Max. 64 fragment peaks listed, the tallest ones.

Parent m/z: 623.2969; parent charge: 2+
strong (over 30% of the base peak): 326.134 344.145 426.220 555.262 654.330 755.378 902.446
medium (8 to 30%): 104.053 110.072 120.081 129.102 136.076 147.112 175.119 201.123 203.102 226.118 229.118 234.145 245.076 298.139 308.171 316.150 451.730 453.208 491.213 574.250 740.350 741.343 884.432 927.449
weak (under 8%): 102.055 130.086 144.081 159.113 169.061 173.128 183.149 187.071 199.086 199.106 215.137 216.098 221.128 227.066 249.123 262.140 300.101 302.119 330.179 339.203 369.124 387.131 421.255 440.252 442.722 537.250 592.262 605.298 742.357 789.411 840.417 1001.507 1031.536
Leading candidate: (fo)-ESVFTVEGGHR
Confidence: fair, 80%
Other possibilities: ES(fo)VFTVEGGHR [speculative, 5%]
Source protein: Prohibitin-2 (Phb2, O35129)
Protein's organism: Mus musculus
Fragment assignments (first sequence): [(102.055, "imm E"), (110.072, "imm H"), (120.081, "imm F"), (169.061, "int. EG-H2O"), (173.128, "int. TV-CO"), (175.119, "y1"), (187.071, "int. EG"), (201.123, "int. TV"), (221.128, "int. FT-CO"), (227.066, "b2-H2O"), (229.118, "int. VE"), (245.076, "b2"), (249.123, "int. FT"), (316.150, "a3"), (326.134, "b3-H2O"), (344.145, "b3"), (426.220, "y4"), (442.722, "y8-H2O++"), (451.730, "y8++"), (491.213, "b4"), (537.250, "y5-H2O"), (555.262, "y5"), (574.250, "b5-H2O"), (592.262, "b5"), (654.330, "y6"), (755.378, "y7"), (884.432, "y8-H2O"), (902.446, "y8"), (1001.507, "y9")]

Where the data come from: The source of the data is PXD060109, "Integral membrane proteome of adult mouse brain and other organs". Species sampled: Mus musculus. The sample: genotype: wild type; material: spleen; extract: integral membrane fraction (carbonate-extracted); time: adult. The digest was prepared with trypsin.